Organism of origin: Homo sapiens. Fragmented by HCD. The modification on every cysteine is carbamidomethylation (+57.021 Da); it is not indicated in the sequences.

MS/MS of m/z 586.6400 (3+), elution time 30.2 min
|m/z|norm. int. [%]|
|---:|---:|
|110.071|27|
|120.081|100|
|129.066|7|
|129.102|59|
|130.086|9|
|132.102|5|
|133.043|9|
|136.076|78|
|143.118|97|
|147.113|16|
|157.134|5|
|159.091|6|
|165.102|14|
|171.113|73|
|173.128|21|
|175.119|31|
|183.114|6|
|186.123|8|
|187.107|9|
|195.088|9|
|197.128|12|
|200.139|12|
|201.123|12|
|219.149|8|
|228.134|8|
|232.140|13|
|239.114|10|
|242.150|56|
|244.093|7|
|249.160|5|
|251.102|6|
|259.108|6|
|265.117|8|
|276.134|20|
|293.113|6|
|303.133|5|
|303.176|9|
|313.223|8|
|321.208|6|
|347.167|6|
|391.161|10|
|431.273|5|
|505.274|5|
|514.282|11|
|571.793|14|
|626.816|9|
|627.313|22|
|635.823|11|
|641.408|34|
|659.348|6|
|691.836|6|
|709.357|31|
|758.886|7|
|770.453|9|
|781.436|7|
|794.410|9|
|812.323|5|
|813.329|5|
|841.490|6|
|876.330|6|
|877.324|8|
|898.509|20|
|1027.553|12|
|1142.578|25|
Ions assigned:
175.12  y1 +R
303.18  y2 +Q
431.27  y3 +K
641.41  y5 +PL
321.21  y5 2+
770.45  y6 +E
841.49  y7 +A
898.51  y8 +G
1027.55  y9 +E
514.28  y9 2+
1142.58  y10 +D
571.79  y10 2+
635.82  y11 2+ +Q
709.36  y12 2+ +F
758.89  y13 2+ +V
794.41  y14 2+ +A
171.11  b2 +GL
242.15  b3 +A
505.27  y9-H2O 2+
626.82  y11-H2O 2+
627.31  y11-NH3 2+
143.12  a2
129.07  internal-GA
244.09  internal-QD
276.13  internal-FQ
391.16  internal-FQD
120.08  Imm-F
Candidates:
* GLAVFQDEGAEPLKQR (confidence 0.90)
Molecular formula: C77H124N22O25 | Theoretical neutral mass: 1756.9108 Da | Matched intensity: 59% | Backbone bonds with an ion: 13 of 15 | Observed mass: 1756.898 Da | Order not fixed by the main ion series: G1-L2, P12-L13